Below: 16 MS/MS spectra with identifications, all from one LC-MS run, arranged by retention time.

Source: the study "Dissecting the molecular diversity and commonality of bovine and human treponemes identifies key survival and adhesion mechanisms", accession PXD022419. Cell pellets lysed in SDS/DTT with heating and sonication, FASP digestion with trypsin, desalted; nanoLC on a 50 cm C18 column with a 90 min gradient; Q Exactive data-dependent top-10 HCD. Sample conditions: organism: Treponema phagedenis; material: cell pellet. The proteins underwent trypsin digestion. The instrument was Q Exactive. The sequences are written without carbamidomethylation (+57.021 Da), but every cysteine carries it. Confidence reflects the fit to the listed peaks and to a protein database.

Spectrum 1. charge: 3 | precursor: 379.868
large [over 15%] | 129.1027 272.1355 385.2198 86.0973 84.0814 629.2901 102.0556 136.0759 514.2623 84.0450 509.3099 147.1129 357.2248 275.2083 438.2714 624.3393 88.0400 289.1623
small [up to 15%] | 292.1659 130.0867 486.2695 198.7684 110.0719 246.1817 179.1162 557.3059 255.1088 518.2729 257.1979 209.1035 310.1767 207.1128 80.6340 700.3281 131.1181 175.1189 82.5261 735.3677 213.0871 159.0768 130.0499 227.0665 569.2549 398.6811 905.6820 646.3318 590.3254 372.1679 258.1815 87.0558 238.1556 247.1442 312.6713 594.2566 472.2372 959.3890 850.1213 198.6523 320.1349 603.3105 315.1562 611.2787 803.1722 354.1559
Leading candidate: RDIEDAYKK (0.99)
Ion assignments: imm. E-H2O 84.0450, imm. K-NH3 84.0814, imm. L/I 86.0973, imm. D 88.0400, imm. E 102.0556, y1-H2O 129.1027, y1-NH3 130.0867, imm. Y 136.0759, y1 147.1129, b2-NH3 255.1088, y2-H2O 257.1979, y2-NH3 258.1815, b2 272.1355, y2 275.2083, int. YK 292.1659, y5++ 312.6713, a3 357.2248, b3 385.2198, y3 438.2714, a4 486.2695, y4 509.3099, b4 514.2623, b5-H2O 611.2787, y5 624.3393, b5 629.2901, b6 700.3281, y6-H2O 735.3677

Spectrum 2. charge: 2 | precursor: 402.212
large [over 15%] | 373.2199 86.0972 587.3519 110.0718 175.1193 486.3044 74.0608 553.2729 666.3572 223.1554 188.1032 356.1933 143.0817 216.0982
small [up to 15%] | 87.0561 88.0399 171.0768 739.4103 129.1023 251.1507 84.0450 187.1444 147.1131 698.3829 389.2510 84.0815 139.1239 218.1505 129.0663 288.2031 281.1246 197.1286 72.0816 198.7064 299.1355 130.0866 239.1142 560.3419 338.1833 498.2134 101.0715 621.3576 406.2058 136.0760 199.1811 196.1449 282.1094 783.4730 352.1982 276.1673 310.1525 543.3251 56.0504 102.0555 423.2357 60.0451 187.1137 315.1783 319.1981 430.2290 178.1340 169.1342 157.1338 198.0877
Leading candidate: HLFGSSR (0.98)
Ion assignments: imm. S 60.0451, imm. L/I 86.0972, imm. H 110.0718, y1 175.1193, a2 223.1554, b2 251.1507, y4 406.2058, y5 553.2729, y6 666.3572
Probably mixed in: NTTIPTR (2+), giving b2 216.0982, y2 276.1673, y3 373.2199, b4 430.2290, y4 486.3044, y5 587.3519

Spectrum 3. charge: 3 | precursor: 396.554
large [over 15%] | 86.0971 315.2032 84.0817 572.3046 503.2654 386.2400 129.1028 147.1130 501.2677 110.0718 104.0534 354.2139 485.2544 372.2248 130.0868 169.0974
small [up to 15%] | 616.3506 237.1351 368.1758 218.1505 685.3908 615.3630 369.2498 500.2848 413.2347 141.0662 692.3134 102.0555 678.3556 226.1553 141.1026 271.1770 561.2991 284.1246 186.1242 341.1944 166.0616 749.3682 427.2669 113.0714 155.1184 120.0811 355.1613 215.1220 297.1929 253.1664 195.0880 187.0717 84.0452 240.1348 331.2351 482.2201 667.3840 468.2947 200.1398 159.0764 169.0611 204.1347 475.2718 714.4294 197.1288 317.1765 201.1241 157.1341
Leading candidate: KAATMLADAPAK (0.99)
Ion assignments: imm. K-NH3 84.0817, imm. L/I 86.0971, imm. M 104.0534, y1-H2O 129.1028, y1-NH3 130.0868, int. AP-CO 141.1026, y1 147.1130, int. AD-CO 159.0764, int. AP 169.0974, int. AD 187.0717, b2 200.1398, y2-NH3 201.1241, y2 218.1505, int. APA 240.1348, b3-H2O 253.1664, b3 271.1770, int. DAP 284.1246, y3-H2O 297.1929, y3 315.2032, b4-H2O 354.2139, int. ADAP 355.1613, b4 372.2248, y4 386.2400, a5 475.2718, b5-H2O 485.2544, y5 501.2677, b5 503.2654, y6 572.3046, b6 616.3506, y7-H2O 667.3840, y7 685.3908

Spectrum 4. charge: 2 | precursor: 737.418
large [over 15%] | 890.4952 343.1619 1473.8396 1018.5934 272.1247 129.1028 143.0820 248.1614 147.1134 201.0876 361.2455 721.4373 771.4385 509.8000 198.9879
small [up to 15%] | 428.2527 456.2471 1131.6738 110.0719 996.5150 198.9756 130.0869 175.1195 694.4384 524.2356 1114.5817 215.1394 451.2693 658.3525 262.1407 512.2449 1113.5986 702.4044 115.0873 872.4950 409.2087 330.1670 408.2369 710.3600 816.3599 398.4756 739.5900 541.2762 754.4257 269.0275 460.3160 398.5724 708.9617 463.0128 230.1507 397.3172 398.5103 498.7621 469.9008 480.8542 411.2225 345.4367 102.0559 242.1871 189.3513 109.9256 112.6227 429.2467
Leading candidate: AAEAIKGNTGTVITK (0.99)
Ion assignments: imm. E 102.0559, a2 115.0873, y1-H2O 129.1028, y1-NH3 130.0869, b2 143.0820, y1 147.1134, int. AE 201.0876, int. IT 215.1394, y2-H2O 230.1507, int. IK 242.1871, y2 248.1614, b3 272.1247, b4 343.1619, y3 361.2455, y8-H2O++ 408.2369, a5 428.2527, b5 456.2471, y4 460.3160, b11-H2O++ 498.7621, y10++ 509.8000, y7-NH3 702.4044, y9-H2O 872.4950, y9 890.4952, b11-H2O 996.5150, y10 1018.5934, b12 1113.5986, y11 1131.6738, parent 1473.8396

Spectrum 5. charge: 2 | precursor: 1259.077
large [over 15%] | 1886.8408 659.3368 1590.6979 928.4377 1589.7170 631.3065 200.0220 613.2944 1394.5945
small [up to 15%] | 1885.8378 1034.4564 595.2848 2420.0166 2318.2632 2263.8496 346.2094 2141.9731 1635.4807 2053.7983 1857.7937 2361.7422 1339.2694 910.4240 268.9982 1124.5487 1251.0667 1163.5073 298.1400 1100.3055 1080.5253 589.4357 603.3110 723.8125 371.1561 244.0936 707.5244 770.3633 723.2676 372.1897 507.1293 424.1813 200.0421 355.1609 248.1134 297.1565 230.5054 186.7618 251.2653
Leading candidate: KNESTAPAEPVTEECSQPSEGAAK (0.90)
Ion assignments: int. NE 244.0936, int. PAE 298.1400, y4 346.2094, b3-NH3 355.1609, int. PSEG 371.1561, b3 372.1897, a6 603.3110, b6 631.3065, y7 659.3368, y8-NH3 770.3633, b9-H2O 910.4240, b9 928.4377, y10 1034.4564, b11 1124.5487, y11 1163.5073, y15 1589.7170, y18 1886.8408

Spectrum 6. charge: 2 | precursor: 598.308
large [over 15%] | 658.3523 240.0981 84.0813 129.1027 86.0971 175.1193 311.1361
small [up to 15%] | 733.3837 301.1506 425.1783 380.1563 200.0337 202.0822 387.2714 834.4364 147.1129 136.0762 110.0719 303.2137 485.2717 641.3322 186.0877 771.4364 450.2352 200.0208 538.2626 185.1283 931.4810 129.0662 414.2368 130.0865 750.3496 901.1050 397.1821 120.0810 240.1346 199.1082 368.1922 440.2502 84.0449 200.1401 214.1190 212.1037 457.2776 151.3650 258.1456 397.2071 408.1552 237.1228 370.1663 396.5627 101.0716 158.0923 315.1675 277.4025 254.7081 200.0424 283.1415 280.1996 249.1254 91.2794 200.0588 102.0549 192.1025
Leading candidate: (pyro)-QQANIPEEKR (0.99)
Ion assignments: a1 84.0449, imm. K-NH3 84.0813, imm. L/I 86.0971, imm. Q 101.0716, imm. E 102.0549, y1-NH3 158.0923, y1 175.1193, int. AN 186.0877, a2 212.1037, b2 240.0981, int. EK-H2O 240.1346, int. EK 258.1456, a3 283.1415, y2 303.2137, b3 311.1361, a4 397.1821, b4-NH3 408.1552, b4 425.1783, b5 538.2626, y5-NH3 641.3322, y5 658.3523, y6 771.4364

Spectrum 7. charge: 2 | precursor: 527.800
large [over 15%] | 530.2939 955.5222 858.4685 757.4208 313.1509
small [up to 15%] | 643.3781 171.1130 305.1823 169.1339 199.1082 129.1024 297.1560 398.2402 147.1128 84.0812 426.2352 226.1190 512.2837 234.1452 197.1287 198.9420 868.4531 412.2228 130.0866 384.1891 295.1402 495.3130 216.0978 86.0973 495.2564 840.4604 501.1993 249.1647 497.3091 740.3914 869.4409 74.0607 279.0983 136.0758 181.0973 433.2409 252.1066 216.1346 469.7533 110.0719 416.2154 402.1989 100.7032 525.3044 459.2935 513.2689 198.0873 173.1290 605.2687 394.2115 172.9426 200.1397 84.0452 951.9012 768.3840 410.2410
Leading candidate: VPTNIPQASK (0.99)
Ion assignments: imm. T 74.0607, imm. Q-NH3 84.0452, imm. K-NH3 84.0812, imm. L/I 86.0973, y1-H2O 129.1024, y1-NH3 130.0866, y1 147.1128, a2 169.1339, int. PT-CO 171.1130, int. PT-H2O 181.0973, b2 197.1287, int. TN-H2O 198.0873, int. PT 199.1082, int. TN 216.0978, y2-H2O 216.1346, int. PQ 226.1190, y2 234.1452, int. PTN-H2O 295.1402, int. PQA 297.1560, y3 305.1823, int. PTN 313.1509, int. PQAS 384.1891, b4-H2O 394.2115, int. IPQA 410.2410, b4 412.2228, y4-NH3 416.2154, int. PTNI 426.2352, y4 433.2409, y9-NH3++ 469.7533, a5 497.3091, y5-H2O 512.2837, y5-NH3 513.2689, b5 525.3044, y5 530.2939, y6 643.3781, y7-NH3 740.3914, y7 757.4208, y8-H2O 840.4604, y8 858.4685, y9 955.5222

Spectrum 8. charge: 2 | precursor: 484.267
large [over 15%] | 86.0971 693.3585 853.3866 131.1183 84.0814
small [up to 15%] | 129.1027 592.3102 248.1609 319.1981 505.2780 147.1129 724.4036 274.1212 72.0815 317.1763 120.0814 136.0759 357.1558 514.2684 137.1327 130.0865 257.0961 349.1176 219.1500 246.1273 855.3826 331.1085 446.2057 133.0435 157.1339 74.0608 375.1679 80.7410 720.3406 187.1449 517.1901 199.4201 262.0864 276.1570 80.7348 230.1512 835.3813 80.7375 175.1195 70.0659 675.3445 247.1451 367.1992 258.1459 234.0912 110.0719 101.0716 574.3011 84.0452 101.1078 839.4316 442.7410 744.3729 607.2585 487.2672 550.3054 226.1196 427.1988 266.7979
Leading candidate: KDPIFGYK (0.99)
Ion assignments: imm. P 70.0659, imm. K-NH3 84.0814, imm. L/I 86.0971, a1 101.1078, imm. F 120.0814, y1-H2O 129.1027, y1-NH3 130.0865, imm. Y 136.0759, y1 147.1129, b2-H2O 226.1196, y3 367.1992, y4 514.2684, y6 724.4036, y7 839.4316
Probably mixed in: ICTSWATK (2+), giving y2 248.1609, b2 274.1212, y3 319.1981, b3 375.1679, y4 505.2780, y5 592.3102, y6 693.3585, y7 853.3866

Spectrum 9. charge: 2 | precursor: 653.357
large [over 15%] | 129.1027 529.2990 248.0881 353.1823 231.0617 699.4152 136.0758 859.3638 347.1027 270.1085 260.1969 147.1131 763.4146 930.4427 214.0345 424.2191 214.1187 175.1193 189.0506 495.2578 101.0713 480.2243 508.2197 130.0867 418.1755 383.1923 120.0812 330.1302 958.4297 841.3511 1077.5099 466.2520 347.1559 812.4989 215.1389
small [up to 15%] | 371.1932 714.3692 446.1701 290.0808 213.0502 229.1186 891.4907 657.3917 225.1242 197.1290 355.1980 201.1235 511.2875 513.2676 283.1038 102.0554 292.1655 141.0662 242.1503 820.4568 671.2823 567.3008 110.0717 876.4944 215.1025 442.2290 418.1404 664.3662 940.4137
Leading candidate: VDADIKFEQIK (0.90)
Ion assignments: imm. Q 101.0713, imm. E 102.0554, imm. F 120.0812, y1-H2O 129.1027, y1-NH3 130.0867, y1 147.1131, b2 215.1025, y2 260.1969, y5 664.3662
Probably mixed in: ELQAACEGVVND (2+), giving y2 248.0881, y3 347.1559, b3 371.1932, b4 442.2290, b5 513.2676, b8 859.3638, b9 958.4297

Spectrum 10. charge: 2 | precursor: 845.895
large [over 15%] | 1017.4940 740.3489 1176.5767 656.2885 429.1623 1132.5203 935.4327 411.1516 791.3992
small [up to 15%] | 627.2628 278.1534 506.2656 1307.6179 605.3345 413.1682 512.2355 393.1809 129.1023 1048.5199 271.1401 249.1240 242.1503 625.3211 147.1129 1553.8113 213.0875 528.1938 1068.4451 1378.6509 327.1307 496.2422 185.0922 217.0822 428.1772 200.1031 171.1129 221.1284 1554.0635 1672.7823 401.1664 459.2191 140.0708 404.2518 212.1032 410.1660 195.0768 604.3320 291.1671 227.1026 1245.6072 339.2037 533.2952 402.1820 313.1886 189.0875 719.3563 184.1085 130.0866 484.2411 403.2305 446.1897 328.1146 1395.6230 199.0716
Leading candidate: QTDTLDPEGEVIDMK (0.99)
Ion assignments: y1-H2O 129.1023, y1-NH3 130.0866, y1 147.1129, int. TD-CO 189.0875, int. TD-H2O 199.0716, b2-H2O 212.1032, b2-NH3 213.0875, int. TD 217.0822, int. PE 227.1026, y2 278.1534, b3-H2O 327.1307, b3-NH3 328.1146, y3 393.1809, int. PEGE 413.1682, b4-H2O 428.1772, b4-NH3 429.1623, b4 446.1897, y4 506.2656, int. PEGEV 512.2355, y5 605.3345, int. PEGEVI 625.3211, b6-H2O 656.2885, y7 791.3992, y9 1017.4940, b10-H2O 1068.4451, y10 1132.5203, y11 1245.6072, b13-H2O 1395.6230

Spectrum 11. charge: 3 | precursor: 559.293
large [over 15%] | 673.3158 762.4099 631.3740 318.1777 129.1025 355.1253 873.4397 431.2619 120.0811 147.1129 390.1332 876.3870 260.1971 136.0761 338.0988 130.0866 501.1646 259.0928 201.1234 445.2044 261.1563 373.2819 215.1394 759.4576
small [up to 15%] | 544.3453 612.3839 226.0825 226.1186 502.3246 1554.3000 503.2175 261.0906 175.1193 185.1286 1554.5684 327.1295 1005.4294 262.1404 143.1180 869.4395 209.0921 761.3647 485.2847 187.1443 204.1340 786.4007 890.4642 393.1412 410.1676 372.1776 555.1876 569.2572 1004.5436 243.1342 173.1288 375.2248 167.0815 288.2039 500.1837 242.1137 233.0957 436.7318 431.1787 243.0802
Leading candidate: NKSDLDLQMEEIIK (0.99)
Ion assignments: y1-H2O 129.1025, y1-NH3 130.0866, y1 147.1129, y3++ 187.1443, b2-NH3 226.1186, y2 260.1971, int. EEI 372.1776, y3 373.2819, int. MEE 390.1332, int. SDLD 431.1787, y7-H2O++ 436.7318, b4 445.2044, y4 502.3246, int. MEEI 503.2175, b6 673.3158, y6 762.4099, b7 786.4007, y7-NH3 873.4397, y7 890.4642

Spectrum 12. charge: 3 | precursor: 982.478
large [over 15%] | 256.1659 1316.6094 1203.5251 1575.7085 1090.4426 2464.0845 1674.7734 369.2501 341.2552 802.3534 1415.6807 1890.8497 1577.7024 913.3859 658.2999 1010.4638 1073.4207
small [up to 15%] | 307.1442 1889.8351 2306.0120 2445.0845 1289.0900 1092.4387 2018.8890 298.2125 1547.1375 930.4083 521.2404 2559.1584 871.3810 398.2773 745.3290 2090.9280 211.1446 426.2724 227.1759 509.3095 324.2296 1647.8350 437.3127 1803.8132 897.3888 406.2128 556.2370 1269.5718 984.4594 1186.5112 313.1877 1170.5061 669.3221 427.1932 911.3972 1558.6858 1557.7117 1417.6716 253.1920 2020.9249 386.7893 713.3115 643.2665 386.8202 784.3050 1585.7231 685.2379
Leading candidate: IAAILGTGGTAESEVCVLLCQGSHDVCK (0.99)
Ion assignments: int. IL 227.1759, b3 256.1659, int. AIL 298.2125, y2 307.1442, a4 341.2552, b4 369.2501, y3 406.2128, y4 521.2404, y5 658.2999, y6 745.3290, y7 802.3534, y8-NH3 913.3859, y8 930.4083, y9-NH3 1073.4207, y9 1090.4426, y10-NH3 1186.5112, y10 1203.5251, y24++ 1289.0900, y11 1316.6094, y12 1415.6807, y13-H2O 1557.7117, y13-NH3 1558.6858, y13 1575.7085, y14 1674.7734, y15 1803.8132, y16 1890.8497, y18 2090.9280, y21 2306.0120, y23 2464.0845, y24-H2O 2559.1584

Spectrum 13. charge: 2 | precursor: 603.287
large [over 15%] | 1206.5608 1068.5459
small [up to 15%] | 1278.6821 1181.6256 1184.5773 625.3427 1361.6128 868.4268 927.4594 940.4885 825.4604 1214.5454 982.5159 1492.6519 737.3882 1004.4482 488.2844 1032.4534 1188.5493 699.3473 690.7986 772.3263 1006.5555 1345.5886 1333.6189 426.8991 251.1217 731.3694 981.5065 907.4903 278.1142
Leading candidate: MFDIDVFYR (0.90)
Ion assignments: a2 251.1217, y5 699.3473, y7 927.4594
Probably mixed in: HSDNKIDFQEFMIMPLGADSIHEAIR (5+), giving y4 488.2844, y5 625.3427, y7 825.4604, y8 940.4885, y10 1068.5459, y11 1181.6256, b10 1214.5454, y12 1278.6821, b11 1361.6128, b12 1492.6519

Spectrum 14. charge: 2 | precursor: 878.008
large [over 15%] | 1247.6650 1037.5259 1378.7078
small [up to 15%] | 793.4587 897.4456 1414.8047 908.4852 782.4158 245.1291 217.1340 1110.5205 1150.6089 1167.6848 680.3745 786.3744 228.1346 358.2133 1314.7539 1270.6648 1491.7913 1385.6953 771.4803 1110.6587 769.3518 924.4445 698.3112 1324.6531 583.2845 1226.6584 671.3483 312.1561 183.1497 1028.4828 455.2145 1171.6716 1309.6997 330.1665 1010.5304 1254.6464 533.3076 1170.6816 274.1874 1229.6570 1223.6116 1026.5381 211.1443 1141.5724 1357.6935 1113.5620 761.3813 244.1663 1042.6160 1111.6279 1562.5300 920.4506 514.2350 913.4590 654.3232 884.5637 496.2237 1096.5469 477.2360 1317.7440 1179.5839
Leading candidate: INIPFGASLTALAELPK (0.90)
Ion assignments: b2 228.1346, y2 244.1663, b8-H2O 782.4158, y10 1042.6160, y12 1170.6816, y13 1317.7440, y14 1414.8047
Probably mixed in: DPVRDDAKPFLMPIEDIFTISGR (3+), giving b3 312.1561, y5 533.3076, b5 583.2845, y6 680.3745, b6 698.3112, b7 769.3518, y7 793.4587, b8 897.4456, y8 908.4852, y9 1037.5259, b10 1141.5724, y10 1150.6089, y11 1247.6650, b11 1254.6464, y12 1378.7078, b12 1385.6953, y13 1491.7913

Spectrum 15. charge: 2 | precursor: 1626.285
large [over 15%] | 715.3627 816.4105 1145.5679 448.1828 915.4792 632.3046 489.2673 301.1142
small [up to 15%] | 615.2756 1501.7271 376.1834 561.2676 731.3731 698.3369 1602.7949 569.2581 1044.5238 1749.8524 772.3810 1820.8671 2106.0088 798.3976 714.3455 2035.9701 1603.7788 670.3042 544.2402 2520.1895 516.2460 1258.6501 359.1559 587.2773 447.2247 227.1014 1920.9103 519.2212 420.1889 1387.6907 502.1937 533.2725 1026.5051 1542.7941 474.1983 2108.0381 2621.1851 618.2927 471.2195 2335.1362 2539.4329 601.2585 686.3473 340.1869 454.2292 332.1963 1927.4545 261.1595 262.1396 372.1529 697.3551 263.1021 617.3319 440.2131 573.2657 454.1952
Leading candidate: NADFIAVGEDIANTAFTNELTEVTPELNDK (0.99)
Ion assignments: int. PE 227.1014, int. FI 261.1595, y2 262.1396, int. DF 263.1021, b3 301.1142, int. FIA 332.1963, int. PEL 340.1869, y3-NH3 359.1559, y3 376.1834, a4 420.1889, int. ADFI 447.2247, b4 448.1828, int. PELN 454.2292, y4 489.2673, a5 533.2725, b5-NH3 544.2402, b5 561.2676, int. PELND 569.2581, b6-NH3 615.2756, b6 632.3046, y6-H2O 697.3551, y6-NH3 698.3369, b7-NH3 714.3455, y6 715.3627, b7 731.3731, y7-H2O 798.3976, y7 816.4105, y8 915.4792, y9-H2O 1026.5051, y9 1044.5238, y11 1258.6501, y12 1387.6907, y13 1501.7271, y14 1602.7949, y15 1749.8524, y18 2035.9701, y21 2335.1362, b24-NH3 2520.1895

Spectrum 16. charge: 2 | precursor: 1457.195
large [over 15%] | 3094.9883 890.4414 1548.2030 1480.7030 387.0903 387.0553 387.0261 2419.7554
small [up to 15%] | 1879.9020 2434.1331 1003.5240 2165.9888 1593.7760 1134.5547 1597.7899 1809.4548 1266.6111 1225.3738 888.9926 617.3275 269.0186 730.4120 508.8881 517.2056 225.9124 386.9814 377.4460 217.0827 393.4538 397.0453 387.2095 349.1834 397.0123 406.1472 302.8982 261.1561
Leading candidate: VGEDTASLNFNTAISQMMICINELNK (0.90)
Ion assignments: y2 261.1561, int. ICI 387.2095, int. CINE 517.2056, y5 617.3275, y6 730.4120, y7 890.4414, y8 1003.5240, y9 1134.5547, y12 1480.7030, y13 1593.7760, y16 1879.9020, b20-H2O 2165.9888